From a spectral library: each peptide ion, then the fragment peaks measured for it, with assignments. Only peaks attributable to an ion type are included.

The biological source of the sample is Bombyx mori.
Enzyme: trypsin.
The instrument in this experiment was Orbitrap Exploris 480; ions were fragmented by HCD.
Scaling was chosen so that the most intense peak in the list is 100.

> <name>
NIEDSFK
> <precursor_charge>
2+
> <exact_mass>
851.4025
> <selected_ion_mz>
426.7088
102.055(15) <imm E>;
120.081(35) <imm F>;
129.102(64) <y1-H2O>;
130.086(35) <y1-NH3>;
147.113(67) <y1>;
200.140(100) <a2>;
211.108(6) <b2-NH3>;
228.135(10) <b2>;
294.182(18) <y2>;
314.098(9) <int(EDS-H2O)>;
332.111(9) <int(EDS)>;
381.213(26) <y3>;
496.241(26) <y4>;
607.273(28) <y5-H2O>;
625.284(54) <y5>;
738.373(8) <y6>
Probability correct: 99%

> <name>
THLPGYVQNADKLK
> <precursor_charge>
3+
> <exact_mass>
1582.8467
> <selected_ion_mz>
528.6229
239.114(100) <b2>;
260.198(17) <y2>;
318.143(16) <int(PGY)>;
352.198(99) <b3>;
388.291(18) <y3>;
506.276(32) <b5>;
574.360(16) <y5>;
616.835(22) <y11²⁺>;
641.341(22) <a6>;
669.337(76) <b6>;
688.401(46) <y6>;
768.408(17) <b7>;
799.434(37) <y7-NH3>;
816.454(26) <y7>
Probability correct: 99%